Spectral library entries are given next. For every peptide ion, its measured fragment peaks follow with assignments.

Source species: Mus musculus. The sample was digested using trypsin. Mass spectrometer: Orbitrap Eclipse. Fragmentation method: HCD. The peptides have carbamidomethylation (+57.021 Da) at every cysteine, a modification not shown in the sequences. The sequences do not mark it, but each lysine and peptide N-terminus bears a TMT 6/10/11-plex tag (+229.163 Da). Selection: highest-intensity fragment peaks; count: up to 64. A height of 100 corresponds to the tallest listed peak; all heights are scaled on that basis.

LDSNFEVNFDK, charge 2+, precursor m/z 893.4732
110.071   7
120.081   6 "immonium F"
136.076   4
157.097   2
173.149   6
175.119   4
175.156   2
176.159   5
181.572   4
186.153   6
188.159   7
229.082   2
229.166   2
230.170   100 "tag ion"
248.181   10
256.165   2
262.119   2 "int(NF)"
273.212   2
301.207   2
313.243   3
315.259   15 "a1"
331.254   2
343.254   14 "b1"
360.281   2
372.244   3
376.276   46 "y1"
386.296   3
458.281   34 "b2"
491.302   8 "y2"
517.318   5 "a3"
545.313   10 "b3"
562.339   3
582.308   2
601.390   2
614.334   2
631.361   8 "a4"
638.371   8 "y3"
641.345   2 "b4-H2O"
659.356   20 "b4"
735.388   3 "y4-NH3"
752.413   11 "y4"
778.429   15 "a5"
806.424   12 "b5"
851.481   8 "y5"
855.472   5
861.456   4
867.441   3
907.471   10 "a6"
918.438   2 "b6-NH3"
935.466   29 "b6"
980.524   4 "y6"
1006.538   3 "a7"
1034.534   8 "b7"
1127.592   3 "y7"
1140.603   2
1148.576   7 "b8"
1201.773   2
1328.665   3 "y9"
1410.671   5 "b10"
1443.693   2 "y10"
1564.775   2
1627.811   2
1628.812   4
1630.820   3
Probability: 99%